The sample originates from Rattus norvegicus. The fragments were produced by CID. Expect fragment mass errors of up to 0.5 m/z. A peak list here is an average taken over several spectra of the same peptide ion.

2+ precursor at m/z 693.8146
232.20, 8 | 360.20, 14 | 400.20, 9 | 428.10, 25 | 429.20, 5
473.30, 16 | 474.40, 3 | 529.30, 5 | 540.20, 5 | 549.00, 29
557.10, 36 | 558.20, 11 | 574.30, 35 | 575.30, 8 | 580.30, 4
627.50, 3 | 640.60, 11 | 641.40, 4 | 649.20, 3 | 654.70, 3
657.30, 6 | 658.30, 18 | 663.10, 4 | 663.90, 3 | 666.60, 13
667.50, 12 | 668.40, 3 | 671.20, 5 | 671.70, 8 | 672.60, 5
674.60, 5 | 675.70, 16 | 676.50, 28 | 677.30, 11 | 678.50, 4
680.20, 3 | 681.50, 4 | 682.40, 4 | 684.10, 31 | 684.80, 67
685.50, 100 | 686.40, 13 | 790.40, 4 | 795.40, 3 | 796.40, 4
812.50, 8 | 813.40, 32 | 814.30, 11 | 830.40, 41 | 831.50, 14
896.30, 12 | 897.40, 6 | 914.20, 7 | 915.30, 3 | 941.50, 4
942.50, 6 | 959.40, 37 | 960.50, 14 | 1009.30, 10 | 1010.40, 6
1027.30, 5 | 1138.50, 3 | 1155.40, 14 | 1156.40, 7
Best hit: C[+39.9949]FHEQQTLQGR [confident, 99%]
PTMs: cyclised carbamidomethylation on C1 | Monoisotopic mass: 1385.6146 Da | Backbone bonds with an ion: 7 of 10 | Protein's organism: Rattus norvegicus
What each peak is: 232.20 [y2+], 360.20 [y3+], 400.20 [a3+], 428.10 [b3+], 429.20 [b3+ isotope], 473.30 [y4+], 474.40 [y4+ isotope], 529.30 [a4+], 549.00 [y9++], 557.10 [b4+], 558.20 [b4+ isotope], 574.30 [y5+], 575.30 [y5+ isotope], 657.30 [a5+], 684.80 [precursor-H2O++], 795.40 [b6-H2O+], 812.50 [y7-H2O+], 813.40 [b6+], 814.30 [b6+ isotope], 830.40 [y7+], 831.50 [y7+ isotope], 896.30 [b7-H2O+], 914.20 [b7+], 915.30 [b7+ isotope], 941.50 [y8-H2O+], 942.50 [y8-NH3+], 959.40 [y8+], 960.50 [y8+ isotope], 1009.30 [b8-H2O+], 1027.30 [b8+], 1138.50 [b9-NH3+], 1155.40 [b9+], 1156.40 [b9+ isotope]